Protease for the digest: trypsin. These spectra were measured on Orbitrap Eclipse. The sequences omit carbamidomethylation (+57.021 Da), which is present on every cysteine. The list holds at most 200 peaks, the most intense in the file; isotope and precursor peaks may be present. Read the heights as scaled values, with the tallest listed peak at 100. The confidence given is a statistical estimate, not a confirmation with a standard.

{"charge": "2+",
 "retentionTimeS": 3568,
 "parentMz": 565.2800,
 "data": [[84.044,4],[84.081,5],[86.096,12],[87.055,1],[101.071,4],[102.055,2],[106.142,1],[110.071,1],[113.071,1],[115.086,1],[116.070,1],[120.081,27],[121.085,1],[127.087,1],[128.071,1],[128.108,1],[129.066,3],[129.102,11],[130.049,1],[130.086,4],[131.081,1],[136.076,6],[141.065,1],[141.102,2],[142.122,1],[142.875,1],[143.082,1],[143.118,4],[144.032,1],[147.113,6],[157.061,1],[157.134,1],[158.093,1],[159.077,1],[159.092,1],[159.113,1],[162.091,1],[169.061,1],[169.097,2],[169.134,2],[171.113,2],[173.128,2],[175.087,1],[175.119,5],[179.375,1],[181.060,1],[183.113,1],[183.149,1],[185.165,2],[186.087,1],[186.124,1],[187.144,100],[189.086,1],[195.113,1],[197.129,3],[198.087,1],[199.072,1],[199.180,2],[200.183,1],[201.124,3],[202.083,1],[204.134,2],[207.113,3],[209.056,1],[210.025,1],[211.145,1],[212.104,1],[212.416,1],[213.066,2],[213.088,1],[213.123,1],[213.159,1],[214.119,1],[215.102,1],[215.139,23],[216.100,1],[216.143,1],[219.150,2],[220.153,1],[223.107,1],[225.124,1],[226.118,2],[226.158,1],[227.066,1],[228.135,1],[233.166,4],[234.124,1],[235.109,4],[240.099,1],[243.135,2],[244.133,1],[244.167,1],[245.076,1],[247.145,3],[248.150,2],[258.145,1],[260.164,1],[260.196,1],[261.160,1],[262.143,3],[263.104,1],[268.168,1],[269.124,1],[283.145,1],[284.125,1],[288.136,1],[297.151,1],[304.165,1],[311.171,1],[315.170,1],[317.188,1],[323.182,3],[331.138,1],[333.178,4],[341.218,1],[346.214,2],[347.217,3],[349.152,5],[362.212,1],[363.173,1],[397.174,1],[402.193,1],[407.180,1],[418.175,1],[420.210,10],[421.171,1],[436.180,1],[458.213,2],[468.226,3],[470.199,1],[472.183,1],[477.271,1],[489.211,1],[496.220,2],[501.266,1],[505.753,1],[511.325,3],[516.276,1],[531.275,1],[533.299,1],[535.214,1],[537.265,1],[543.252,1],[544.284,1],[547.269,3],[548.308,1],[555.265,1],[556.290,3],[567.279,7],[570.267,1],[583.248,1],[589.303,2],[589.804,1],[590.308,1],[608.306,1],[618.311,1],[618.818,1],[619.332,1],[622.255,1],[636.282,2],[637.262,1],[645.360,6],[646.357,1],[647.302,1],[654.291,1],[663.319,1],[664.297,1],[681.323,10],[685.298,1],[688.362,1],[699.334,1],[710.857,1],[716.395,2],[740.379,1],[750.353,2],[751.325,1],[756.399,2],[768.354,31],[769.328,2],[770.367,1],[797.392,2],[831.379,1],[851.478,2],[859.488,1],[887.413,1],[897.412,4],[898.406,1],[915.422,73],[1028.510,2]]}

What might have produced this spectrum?
TLFSNFSADK (0.99)

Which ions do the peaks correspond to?
147.113  y1+
262.143  y2+
333.178  y3+
420.210  y4+
567.279  y5+
681.323  y6+
768.354  y7+
915.422  y8+
458.213  y8++
1028.510  y9+
215.139  b2+
362.212  b3+
797.392  b7+
129.102  y1-H2O+
130.086  y1-NH3+
244.133  y2-H2O+
315.170  y3-H2O+
663.319  y6-H2O+
664.297  y6-NH3+
750.353  y7-H2O+
751.325  y7-NH3+
897.412  y8-H2O+
505.753  y9-H2O++
197.129  b2-H2O+
187.144  a2+
131.081  SA-CO internal
141.065  SA-H2O internal
159.077  SA internal
202.083  SN internal
207.113  FS-CO internal
233.166  LF-CO internal
235.109  FS internal
261.160  LF internal
331.138  FSN-H2O internal
349.152  FSN internal
421.171  FSAD internal
496.220  FSNF internal
84.081  imm(K-NH3)
86.096  imm(L/I)
87.055  imm(N)
120.081  imm(F)
121.085  imm(F) 13C
216.143  b2+ 13C

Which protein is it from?
Uncharacterized protein (KIW84_031725, A0A9D4XRE4, Pisum sativum), residues 74 to 83.